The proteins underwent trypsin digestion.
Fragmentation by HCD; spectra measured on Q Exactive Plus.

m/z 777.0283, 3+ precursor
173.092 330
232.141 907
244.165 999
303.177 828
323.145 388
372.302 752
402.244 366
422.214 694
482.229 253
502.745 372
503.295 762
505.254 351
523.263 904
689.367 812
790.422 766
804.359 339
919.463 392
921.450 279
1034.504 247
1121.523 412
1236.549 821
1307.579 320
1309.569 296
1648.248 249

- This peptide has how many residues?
  Length: 22 residues.

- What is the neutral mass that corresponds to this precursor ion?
  Computed: 2328.063 Da. Method: (m/z − 1.00728) × 3.

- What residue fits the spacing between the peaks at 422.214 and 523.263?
  Gap of 101.049 observed, consistent with residue mass 101.048 for threonine (T).

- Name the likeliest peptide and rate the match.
  NAHVTPDSVTADSDETWTVAGR
Assignment confidence: 99%

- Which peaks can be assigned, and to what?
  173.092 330 internal-TA
232.141 907 y2+
244.165 999 unknown
303.177 828 y3+
323.145 388 b3+
372.302 752 unknown
402.244 366 y4+
422.214 694 b4+
482.229 253 unknown
502.745 372 b10-H2O++
503.295 762 y5+
505.254 351 b5-H2O+
523.263 904 b5+
689.367 812 y6+
790.422 766 y7+
804.359 339 b8-H2O+
919.463 392 y8+
921.450 279 b9+
1034.504 247 unknown
1121.523 412 y10+
1236.549 821 y11+
1307.579 320 y12+
1309.569 296 unknown
1648.248 249 unknown

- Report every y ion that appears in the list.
  y2, y3, y4, y5, y6, y7, y8, y10, y11 and y12.

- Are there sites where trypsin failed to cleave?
  No missed cleavages.

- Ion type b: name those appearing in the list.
  b3, b4, b5 and b9.